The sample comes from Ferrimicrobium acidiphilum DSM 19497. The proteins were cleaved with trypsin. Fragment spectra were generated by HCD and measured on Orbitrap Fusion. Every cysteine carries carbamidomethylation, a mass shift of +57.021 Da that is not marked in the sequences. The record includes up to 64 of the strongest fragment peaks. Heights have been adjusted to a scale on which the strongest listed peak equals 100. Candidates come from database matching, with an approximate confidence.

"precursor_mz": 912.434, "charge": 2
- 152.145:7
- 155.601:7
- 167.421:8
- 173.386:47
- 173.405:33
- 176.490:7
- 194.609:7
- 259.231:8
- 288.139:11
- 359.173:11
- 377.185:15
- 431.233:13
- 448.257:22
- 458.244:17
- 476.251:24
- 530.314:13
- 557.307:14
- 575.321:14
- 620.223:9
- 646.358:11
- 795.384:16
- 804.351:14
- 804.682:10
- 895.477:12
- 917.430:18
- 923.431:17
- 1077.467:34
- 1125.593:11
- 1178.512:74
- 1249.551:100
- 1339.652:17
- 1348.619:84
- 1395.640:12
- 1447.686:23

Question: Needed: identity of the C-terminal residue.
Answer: Arginine, written R.

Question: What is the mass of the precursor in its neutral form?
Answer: A neutral mass of 1822.853 Da follows from (m/z − 1.00728) × 2.

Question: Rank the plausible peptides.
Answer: FGTAVVATCIDEEGQAR
Assignment confidence: high

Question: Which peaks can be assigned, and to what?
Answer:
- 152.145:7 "unassigned"
- 155.601:7 "unassigned"
- 167.421:8 "unassigned"
- 173.386:47 "unassigned"
- 173.405:33 "unassigned"
- 176.490:7 "unassigned"
- 194.609:7 "unassigned"
- 259.231:8 "unassigned"
- 288.139:11 "unassigned"
- 359.173:11 "b4-H2O+"
- 377.185:15 "b4+"
- 431.233:13 "y4+"
- 448.257:22 "a5+"
- 458.244:17 "b5-H2O+"
- 476.251:24 "b5+"
- 530.314:13 "unassigned"
- 557.307:14 "b6-H2O+"
- 575.321:14 "b6+"
- 620.223:9 "unassigned"
- 646.358:11 "b7+"
- 795.384:16 "unassigned"
- 804.351:14 "y7+"
- 804.682:10 "unassigned"
- 895.477:12 "unassigned"
- 917.430:18 "y8+"
- 923.431:17 "unassigned"
- 1077.467:34 "y9+"
- 1125.593:11 "unassigned"
- 1178.512:74 "y10+"
- 1249.551:100 "y11+"
- 1339.652:17 "unassigned"
- 1348.619:84 "y12+"
- 1395.640:12 "unassigned"
- 1447.686:23 "y13+"

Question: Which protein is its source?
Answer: Methionine synthase (metH, A0A0D8FYZ1), residues 456 to 472.